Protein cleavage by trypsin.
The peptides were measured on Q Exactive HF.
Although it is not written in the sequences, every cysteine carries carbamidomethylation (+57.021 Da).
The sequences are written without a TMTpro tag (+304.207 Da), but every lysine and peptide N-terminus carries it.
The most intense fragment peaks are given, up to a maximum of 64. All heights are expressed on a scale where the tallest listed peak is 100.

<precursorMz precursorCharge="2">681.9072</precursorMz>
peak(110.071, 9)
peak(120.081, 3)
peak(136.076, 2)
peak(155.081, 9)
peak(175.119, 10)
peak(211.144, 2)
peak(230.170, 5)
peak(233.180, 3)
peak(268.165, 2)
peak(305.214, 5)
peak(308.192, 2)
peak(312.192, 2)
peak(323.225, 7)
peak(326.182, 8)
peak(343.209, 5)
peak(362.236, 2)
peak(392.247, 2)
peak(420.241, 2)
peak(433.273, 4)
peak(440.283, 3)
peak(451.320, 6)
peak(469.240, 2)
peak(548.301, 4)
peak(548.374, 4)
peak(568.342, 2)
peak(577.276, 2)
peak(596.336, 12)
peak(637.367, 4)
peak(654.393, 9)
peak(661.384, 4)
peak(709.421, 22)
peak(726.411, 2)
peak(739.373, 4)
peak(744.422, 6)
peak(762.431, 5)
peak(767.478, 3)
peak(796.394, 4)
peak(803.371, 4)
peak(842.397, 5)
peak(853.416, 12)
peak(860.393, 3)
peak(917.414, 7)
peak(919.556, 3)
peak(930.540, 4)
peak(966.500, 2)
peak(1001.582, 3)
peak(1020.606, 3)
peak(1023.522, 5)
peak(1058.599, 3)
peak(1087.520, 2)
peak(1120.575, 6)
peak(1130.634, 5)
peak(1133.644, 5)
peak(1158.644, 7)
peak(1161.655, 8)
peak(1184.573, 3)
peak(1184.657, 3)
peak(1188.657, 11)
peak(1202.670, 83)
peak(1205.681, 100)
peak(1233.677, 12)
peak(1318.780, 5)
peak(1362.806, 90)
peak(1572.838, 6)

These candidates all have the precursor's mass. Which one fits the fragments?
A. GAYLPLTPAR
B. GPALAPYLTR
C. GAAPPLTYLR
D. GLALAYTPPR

A fits best. Per candidate, the matched b and y ions number 12 for A, 3 for B, 5 for C and 3 for D.

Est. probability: 99%
Interpreted peaks: Y immonium 136.076 | y(1) 175.119 | tag ion 305.214 | y(3)-17 326.182 | y(3) 343.209 | b(1) 362.236 | b(2) 433.273 | a(3) 568.342 | b(3) 596.336 | y(6)-17 637.367 | y(6) 654.393 | b(4) 709.421 | y(7) 767.478 | b(6) 919.556 | y(8) 930.540 | y(9) 1001.582 | b(7) 1020.606 | p 1362.806